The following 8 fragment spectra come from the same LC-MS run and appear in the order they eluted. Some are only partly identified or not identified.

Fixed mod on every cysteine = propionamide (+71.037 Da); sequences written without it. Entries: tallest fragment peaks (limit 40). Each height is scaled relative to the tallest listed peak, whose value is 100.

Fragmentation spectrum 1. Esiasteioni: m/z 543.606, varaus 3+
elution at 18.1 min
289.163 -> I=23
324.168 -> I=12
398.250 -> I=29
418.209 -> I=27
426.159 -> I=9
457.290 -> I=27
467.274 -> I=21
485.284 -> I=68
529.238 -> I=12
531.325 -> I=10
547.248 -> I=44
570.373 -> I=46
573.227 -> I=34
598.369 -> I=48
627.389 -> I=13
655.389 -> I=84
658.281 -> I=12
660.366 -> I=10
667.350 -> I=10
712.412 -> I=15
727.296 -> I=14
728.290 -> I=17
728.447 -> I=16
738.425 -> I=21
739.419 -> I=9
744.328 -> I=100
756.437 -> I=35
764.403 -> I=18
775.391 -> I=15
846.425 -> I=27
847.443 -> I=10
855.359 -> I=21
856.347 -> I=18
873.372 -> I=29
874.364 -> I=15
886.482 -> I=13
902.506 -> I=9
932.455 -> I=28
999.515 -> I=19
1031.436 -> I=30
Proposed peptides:
1. RLQSIGTENT(-h2o)EENR | high, 85%
Modified residues: dehydration on T10; Formula: C65H109N23O26; Taxon: Homo sapiens
Assignments:
289.163 -> I=23 y2
324.168 -> I=12 ?
398.250 -> I=29 b3
418.209 -> I=27 y3
426.159 -> I=9 ?
457.290 -> I=27 a4
467.274 -> I=21 b4-H2O
485.284 -> I=68 b4
529.238 -> I=12 y4-H2O
531.325 -> I=10 ?
547.248 -> I=44 y4
570.373 -> I=46 a5
573.227 -> I=34 ?
598.369 -> I=48 b5
627.389 -> I=13 ?
655.389 -> I=84 b6
658.281 -> I=12 ?
660.366 -> I=10 ?
667.350 -> I=10 ?
712.412 -> I=15 ?
727.296 -> I=14 y6-NH3
728.290 -> I=17 ?
728.447 -> I=16 a7
738.425 -> I=21 b7-H2O
739.419 -> I=9 b7-NH3
744.328 -> I=100 y6
756.437 -> I=35 b7
764.403 -> I=18 ?
775.391 -> I=15 ?
846.425 -> I=27 ?
847.443 -> I=10 ?
855.359 -> I=21 y7-H2O
856.347 -> I=18 y7-NH3
873.372 -> I=29 y7
874.364 -> I=15 ?
886.482 -> I=13 ?
902.506 -> I=9 ?
932.455 -> I=28 ?
999.515 -> I=19 b9
1031.436 -> I=30 y9

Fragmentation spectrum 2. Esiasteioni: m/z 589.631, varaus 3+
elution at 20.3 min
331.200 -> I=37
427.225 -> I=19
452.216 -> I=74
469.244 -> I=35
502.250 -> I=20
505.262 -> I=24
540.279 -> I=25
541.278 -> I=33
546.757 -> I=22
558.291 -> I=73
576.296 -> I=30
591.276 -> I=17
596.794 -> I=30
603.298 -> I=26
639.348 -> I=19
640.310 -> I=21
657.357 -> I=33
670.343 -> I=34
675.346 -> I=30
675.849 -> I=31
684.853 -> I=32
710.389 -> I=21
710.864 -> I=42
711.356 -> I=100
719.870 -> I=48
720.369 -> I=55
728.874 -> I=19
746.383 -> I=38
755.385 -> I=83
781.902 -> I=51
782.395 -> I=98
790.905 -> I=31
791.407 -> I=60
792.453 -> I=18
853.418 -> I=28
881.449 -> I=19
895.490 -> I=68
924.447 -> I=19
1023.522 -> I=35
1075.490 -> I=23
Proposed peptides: unidentified

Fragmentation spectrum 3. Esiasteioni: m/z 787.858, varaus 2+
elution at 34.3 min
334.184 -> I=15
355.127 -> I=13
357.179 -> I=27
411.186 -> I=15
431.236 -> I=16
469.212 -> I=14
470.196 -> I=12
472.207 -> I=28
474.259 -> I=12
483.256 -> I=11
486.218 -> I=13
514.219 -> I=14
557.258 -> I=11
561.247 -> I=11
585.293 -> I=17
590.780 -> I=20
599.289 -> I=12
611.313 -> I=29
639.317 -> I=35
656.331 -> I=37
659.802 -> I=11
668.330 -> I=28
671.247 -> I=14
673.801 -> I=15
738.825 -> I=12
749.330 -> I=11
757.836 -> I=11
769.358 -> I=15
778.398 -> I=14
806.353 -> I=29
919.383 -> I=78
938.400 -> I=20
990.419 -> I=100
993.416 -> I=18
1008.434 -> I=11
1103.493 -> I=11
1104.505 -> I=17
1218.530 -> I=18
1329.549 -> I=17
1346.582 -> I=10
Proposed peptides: none found

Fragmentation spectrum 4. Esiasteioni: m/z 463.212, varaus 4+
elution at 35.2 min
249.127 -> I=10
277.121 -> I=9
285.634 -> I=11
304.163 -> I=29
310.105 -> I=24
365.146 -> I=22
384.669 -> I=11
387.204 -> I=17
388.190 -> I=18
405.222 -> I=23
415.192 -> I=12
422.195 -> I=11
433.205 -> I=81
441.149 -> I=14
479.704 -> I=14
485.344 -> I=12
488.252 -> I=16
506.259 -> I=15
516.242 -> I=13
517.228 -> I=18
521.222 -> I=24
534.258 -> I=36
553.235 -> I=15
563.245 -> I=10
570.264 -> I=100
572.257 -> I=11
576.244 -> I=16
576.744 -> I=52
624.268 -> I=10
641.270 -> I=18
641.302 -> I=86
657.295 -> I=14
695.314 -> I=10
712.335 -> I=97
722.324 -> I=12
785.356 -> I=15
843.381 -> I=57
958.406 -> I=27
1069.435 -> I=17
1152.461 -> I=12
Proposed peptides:
1. KFEEFQT(-h2o)DMAAHEER | high, 90%
Modified residues: dehydration on T7; Formula: C80H116N22O27S; Taxon: Homo sapiens
Assignments:
249.127 -> I=10 ?
277.121 -> I=9 y4-NH3++
285.634 -> I=11 y4++
304.163 -> I=29 y2
310.105 -> I=24 ?
365.146 -> I=22 ?
384.669 -> I=11 ?
387.204 -> I=17 b3-H2O
388.190 -> I=18 b3-NH3
405.222 -> I=23 ?
415.192 -> I=12 y3-H2O
422.195 -> I=11 y7++
433.205 -> I=81 y3
441.149 -> I=14 ?
479.704 -> I=14 y8++
485.344 -> I=12 ?
488.252 -> I=16 ?
506.259 -> I=15 a4
516.242 -> I=13 b4-H2O
517.228 -> I=18 b4-NH3
521.222 -> I=24 y9++
534.258 -> I=36 b4
553.235 -> I=15 y4-NH3
563.245 -> I=10 ?
570.264 -> I=100 y4
572.257 -> I=11 ?
576.244 -> I=16 y10-H2O++
576.744 -> I=52 y10-NH3++
624.268 -> I=10 y5-NH3
641.270 -> I=18 ?
641.302 -> I=86 y5
657.295 -> I=14 ?
695.314 -> I=10 y6-NH3
712.335 -> I=97 y6
722.324 -> I=12 ?
785.356 -> I=15 ?
843.381 -> I=57 y7
958.406 -> I=27 y8
1069.435 -> I=17 ?
1152.461 -> I=12 y10-NH3

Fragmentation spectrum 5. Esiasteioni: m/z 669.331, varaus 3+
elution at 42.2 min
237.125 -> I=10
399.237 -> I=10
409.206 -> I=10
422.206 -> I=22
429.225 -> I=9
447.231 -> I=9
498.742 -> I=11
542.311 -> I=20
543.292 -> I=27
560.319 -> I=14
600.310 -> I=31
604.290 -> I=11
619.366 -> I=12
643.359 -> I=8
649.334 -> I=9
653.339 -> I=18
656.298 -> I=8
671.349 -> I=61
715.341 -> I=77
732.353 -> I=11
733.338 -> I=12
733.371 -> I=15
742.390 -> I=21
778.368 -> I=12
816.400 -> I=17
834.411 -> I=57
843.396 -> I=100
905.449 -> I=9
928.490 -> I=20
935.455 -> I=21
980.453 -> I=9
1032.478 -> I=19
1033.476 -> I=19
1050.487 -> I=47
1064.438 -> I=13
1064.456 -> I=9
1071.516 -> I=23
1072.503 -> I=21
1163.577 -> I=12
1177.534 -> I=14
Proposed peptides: unassigned

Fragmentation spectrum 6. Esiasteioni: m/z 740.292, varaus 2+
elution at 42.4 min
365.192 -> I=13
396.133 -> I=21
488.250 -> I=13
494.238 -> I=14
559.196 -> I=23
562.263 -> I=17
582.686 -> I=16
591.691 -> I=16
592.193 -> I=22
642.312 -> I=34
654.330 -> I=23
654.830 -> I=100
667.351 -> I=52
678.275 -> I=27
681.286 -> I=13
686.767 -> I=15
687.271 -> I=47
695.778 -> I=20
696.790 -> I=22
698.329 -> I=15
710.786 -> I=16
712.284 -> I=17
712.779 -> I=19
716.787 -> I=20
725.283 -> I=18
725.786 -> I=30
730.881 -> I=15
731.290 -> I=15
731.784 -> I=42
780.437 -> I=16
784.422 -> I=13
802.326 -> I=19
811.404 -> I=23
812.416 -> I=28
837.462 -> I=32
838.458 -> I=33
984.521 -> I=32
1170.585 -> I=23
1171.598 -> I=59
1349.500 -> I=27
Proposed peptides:
1. GPGLYYVDSEGNR and an iron(III) ion in place of three protons (+52.911 Da), position not fixed by the fragments | low, 40%
Assignments:
365.192 -> I=13 ?
396.133 -> I=21 ?
488.250 -> I=13 b5
494.238 -> I=14 ?
559.196 -> I=23 ?
562.263 -> I=17 y5
582.686 -> I=16 ?
591.691 -> I=16 ?
592.193 -> I=22 ?
642.312 -> I=34 ?
654.330 -> I=23 ?
654.830 -> I=100 ?
667.351 -> I=52 ?
678.275 -> I=27 ?
681.286 -> I=13 ?
686.767 -> I=15 ?
687.271 -> I=47 ?
695.778 -> I=20 ?
696.790 -> I=22 ?
698.329 -> I=15 ?
710.786 -> I=16 ?
712.284 -> I=17 ?
712.779 -> I=19 ?
716.787 -> I=20 ?
725.283 -> I=18 ?
725.786 -> I=30 ?
730.881 -> I=15 ?
731.290 -> I=15 prec-H2O++
731.784 -> I=42 prec-NH3++
780.437 -> I=16 ?
784.422 -> I=13 ?
802.326 -> I=19 ?
811.404 -> I=23 ?
812.416 -> I=28 ?
837.462 -> I=32 ?
838.458 -> I=33 ?
984.521 -> I=32 ?
1170.585 -> I=23 ?
1171.598 -> I=59 ?
1349.500 -> I=27 ?

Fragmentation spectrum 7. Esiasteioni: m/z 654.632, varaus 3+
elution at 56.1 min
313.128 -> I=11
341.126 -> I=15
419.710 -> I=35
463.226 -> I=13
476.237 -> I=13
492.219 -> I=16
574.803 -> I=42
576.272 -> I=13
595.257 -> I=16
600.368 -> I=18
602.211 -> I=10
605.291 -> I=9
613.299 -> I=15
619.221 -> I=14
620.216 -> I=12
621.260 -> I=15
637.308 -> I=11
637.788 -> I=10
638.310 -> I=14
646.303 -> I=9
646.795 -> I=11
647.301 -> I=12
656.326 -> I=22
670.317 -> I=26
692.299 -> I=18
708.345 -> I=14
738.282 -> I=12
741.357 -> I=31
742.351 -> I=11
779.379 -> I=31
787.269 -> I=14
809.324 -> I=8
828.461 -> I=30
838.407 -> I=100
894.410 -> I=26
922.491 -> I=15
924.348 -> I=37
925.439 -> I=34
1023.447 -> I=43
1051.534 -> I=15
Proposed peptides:
1. FS(-h2o)GWYDADLSPAGHEEAK | low, 40%
2. FSGWYD(-h2o)ADLSPAGHEEAK | very low, 35%
3. FSGWYDAD(-h2o)LSPAGHEEAK | very low, 10%
The doubt is over which residue is modified.
Taxon: Homo sapiens
Assignments, assuming the first:
313.128 -> I=11 int. S(-h2o)GW
341.126 -> I=15 ?
419.710 -> I=35 y8++
463.226 -> I=13 y9++
476.237 -> I=13 y4
492.219 -> I=16 int. PAGHE
574.803 -> I=42 ?
576.272 -> I=13 ?
595.257 -> I=16 ?
600.368 -> I=18 ?
602.211 -> I=10 ?
605.291 -> I=9 ?
613.299 -> I=15 y5
619.221 -> I=14 ?
620.216 -> I=12 ?
621.260 -> I=15 int. PAGHEE
637.308 -> I=11 ?
637.788 -> I=10 ?
638.310 -> I=14 ?
646.303 -> I=9 ?
646.795 -> I=11 ?
647.301 -> I=12 ?
656.326 -> I=22 ?
670.317 -> I=26 y6
692.299 -> I=18 ?
708.345 -> I=14 ?
738.282 -> I=12 b6
741.357 -> I=31 y7
742.351 -> I=11 ?
779.379 -> I=31 ?
787.269 -> I=14 ?
809.324 -> I=8 b7
828.461 -> I=30 ?
838.407 -> I=100 y8
894.410 -> I=26 ?
922.491 -> I=15 ?
924.348 -> I=37 b8
925.439 -> I=34 y9
1023.447 -> I=43 ?
1051.534 -> I=15 ?

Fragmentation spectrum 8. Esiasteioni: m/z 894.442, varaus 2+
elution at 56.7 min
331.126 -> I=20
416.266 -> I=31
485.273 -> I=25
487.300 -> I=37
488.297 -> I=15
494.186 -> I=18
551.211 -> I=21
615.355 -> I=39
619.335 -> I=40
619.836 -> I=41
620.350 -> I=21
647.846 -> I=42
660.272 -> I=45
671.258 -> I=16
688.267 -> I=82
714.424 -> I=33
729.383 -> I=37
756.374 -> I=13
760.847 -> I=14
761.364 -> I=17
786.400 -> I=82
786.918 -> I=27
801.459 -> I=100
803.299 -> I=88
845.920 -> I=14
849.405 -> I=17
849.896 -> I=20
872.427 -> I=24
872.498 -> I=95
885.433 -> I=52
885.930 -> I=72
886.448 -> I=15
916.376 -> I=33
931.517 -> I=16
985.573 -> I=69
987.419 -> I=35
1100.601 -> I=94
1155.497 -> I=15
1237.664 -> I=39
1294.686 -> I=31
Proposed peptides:
1. TDNYGHDLASVQALQR | very high, 99%
Modified residues: none; Formula: C75H118N24O27; Taxon: Homo sapiens
Assignments:
331.126 -> I=20 b3
416.266 -> I=31 y3
485.273 -> I=25 ?
487.300 -> I=37 y4
488.297 -> I=15 ?
494.186 -> I=18 b4
551.211 -> I=21 b5
615.355 -> I=39 y5
619.335 -> I=40 y11++
619.836 -> I=41 y11++ isotope
620.350 -> I=21 ?
647.846 -> I=42 y12++
660.272 -> I=45 a6
671.258 -> I=16 ?
688.267 -> I=82 b6
714.424 -> I=33 y6
729.383 -> I=37 y13++
756.374 -> I=13 ?
760.847 -> I=14 ?
761.364 -> I=17 ?
786.400 -> I=82 y14++
786.918 -> I=27 ?
801.459 -> I=100 y7
803.299 -> I=88 b7
845.920 -> I=14 ?
849.405 -> I=17 ?
849.896 -> I=20 ?
872.427 -> I=24 ?
872.498 -> I=95 y8
885.433 -> I=52 prec-H2O++
885.930 -> I=72 prec-NH3++
886.448 -> I=15 ?
916.376 -> I=33 b8
931.517 -> I=16 ?
985.573 -> I=69 y9
987.419 -> I=35 b9
1100.601 -> I=94 y10
1155.497 -> I=15 b11-H2O
1237.664 -> I=39 y11
1294.686 -> I=31 y12

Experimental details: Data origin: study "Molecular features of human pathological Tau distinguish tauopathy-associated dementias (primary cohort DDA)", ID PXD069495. Organism of origin: Homo sapiens. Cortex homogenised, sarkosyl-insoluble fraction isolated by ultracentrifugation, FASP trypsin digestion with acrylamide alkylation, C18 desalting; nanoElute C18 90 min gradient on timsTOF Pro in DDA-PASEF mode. Sample conditions: material: cerebral cortex; clinical group: Alzheimer disease; extract: sarkosyl-insoluble fraction. Digest: trypsin. Run on timsTOF Pro.